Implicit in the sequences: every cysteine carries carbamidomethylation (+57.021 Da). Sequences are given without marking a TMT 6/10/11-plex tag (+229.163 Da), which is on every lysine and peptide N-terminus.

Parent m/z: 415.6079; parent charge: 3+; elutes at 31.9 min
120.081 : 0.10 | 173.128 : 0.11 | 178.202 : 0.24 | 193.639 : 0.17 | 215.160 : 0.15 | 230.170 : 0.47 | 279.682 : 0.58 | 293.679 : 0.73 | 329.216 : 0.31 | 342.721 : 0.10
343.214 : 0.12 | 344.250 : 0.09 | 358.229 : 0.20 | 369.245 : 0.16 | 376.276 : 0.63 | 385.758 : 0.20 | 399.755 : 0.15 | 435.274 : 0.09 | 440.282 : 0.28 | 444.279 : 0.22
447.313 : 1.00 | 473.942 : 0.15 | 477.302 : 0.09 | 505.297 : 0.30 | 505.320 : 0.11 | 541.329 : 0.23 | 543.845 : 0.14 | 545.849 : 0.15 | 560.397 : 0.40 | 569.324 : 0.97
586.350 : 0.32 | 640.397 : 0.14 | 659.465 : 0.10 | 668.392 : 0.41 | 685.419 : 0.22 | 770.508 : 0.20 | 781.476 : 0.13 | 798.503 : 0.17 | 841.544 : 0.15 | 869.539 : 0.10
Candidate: RAEVLAK (confidence 98%)
Mods: only the fixed ones
Calculated mass: 1243.8018 Da
Precursor error: +0.1 ppm
Cleavages seen: 5 of 6
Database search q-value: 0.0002
Observed mass: 1243.802 Da
Residues whose order the peaks leave open: A2-E3
Annotated peaks:
  193.639 b1(2+)
  230.170 intact tag
  293.679 b3(2+)
  343.214 b4(2+)
  376.276 y1
  399.755 b5(2+)
  435.274 b6(2+)
  440.282 b2-NH3
  447.313 y2
  560.397 y3
  569.324 b3-NH3
  586.350 b3
  659.465 y4
  668.392 b4-NH3
  685.419 b4
  770.508 a5
  781.476 b5-NH3
  798.503 b5
  841.544 a6
  869.539 b6

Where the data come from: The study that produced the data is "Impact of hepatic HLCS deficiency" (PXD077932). The sample material stems from Mus musculus. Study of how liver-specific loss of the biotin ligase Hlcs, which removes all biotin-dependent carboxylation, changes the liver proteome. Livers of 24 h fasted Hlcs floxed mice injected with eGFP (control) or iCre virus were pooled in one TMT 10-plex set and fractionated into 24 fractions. Conditions of this sample: run type: fraction series; material: liver; genotype: Hlcs floxed; time: 24 h fasted; tmt mix: eGFP-injected control and iCre-injected Hlcs liver knockout; fraction: 6. The proteins underwent trypsin digestion. Peptides were fragmented with HCD and the spectra were recorded on Orbitrap Fusion Lumos.